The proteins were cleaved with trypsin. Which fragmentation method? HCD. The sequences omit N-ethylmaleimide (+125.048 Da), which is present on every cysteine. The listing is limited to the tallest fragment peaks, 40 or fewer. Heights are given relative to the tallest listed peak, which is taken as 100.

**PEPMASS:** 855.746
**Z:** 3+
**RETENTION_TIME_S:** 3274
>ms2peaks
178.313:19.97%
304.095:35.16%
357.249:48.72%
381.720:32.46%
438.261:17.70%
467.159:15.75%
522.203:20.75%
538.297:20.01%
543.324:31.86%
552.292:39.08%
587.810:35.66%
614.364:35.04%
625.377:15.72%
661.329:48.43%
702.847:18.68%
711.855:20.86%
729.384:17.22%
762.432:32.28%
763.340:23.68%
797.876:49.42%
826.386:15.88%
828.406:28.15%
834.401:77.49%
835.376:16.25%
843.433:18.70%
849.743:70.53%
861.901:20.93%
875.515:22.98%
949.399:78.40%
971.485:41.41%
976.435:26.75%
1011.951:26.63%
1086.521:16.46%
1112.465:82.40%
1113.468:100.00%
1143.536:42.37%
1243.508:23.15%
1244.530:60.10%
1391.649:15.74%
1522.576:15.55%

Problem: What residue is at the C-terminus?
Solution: Arginine, i.e. R.

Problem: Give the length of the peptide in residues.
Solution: 24 residues long.

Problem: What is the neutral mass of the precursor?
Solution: 2564.216 Da = 3 × (m/z − 1.00728).

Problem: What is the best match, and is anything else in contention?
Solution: RLQGLGHLCAM[Oxidation]TGDGANDAPALSR
P(correct): 99%

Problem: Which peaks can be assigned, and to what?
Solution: 381.720 b7(2+), 438.261 b8(2+), 543.324 y5, 552.292 b9(2+), 587.810 b10(2+), 614.364 y6, 625.377 b6, 661.329 b11(2+), 702.847 b12-H2O(2+), 711.855 b12(2+), 729.384 y7, 762.432 b7, 797.876 b14(2+), 826.386 b15(2+), 843.433 y8, 849.743 p-H2O(3+), 861.901 b16(2+), 875.515 b8, 971.485 y10, 976.435 b18(2+), 1011.951 b19(2+), 1086.521 y11, 1143.536 y12, 1391.649 y14

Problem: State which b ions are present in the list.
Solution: b6, b7, b8, b9, b10, b11, b12, b14, b15, b16, b18 and b19.

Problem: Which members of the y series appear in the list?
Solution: y5, y6, y7, y8, y10, y11, y12 and y14.

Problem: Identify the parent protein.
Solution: Plasma membrane ATPase (Rt10032_c17g5871, A0A511KQR0, Rhodotorula toruloides), residues 655 to 678 (other genes whose proteins hold it: 2).

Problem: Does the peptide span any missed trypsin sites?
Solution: The sequence shows 1: after R1.